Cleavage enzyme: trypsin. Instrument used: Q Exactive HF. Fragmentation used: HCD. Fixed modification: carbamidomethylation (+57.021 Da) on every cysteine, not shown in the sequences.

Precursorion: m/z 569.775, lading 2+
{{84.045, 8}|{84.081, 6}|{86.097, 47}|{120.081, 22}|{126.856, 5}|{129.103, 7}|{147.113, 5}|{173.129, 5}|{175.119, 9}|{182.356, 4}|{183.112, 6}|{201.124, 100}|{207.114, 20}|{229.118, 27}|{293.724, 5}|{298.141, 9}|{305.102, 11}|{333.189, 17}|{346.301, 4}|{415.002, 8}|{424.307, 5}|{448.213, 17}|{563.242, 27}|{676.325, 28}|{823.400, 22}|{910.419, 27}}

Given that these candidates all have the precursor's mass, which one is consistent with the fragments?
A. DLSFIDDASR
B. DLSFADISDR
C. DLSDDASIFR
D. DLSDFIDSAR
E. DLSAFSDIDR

The answer is A.

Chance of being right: 99%
Peaks accounted for: L/I immonium at 86.097 | F immonium at 120.081 | y(1) at 175.119 | a(2) at 201.124 | b(2) at 229.118 | b(3)-H2O at 298.141 | y(3) at 333.189 | y(4) at 448.213 | y(5) at 563.242 | y(6) at 676.325 | y(7) at 823.400 | y(8) at 910.419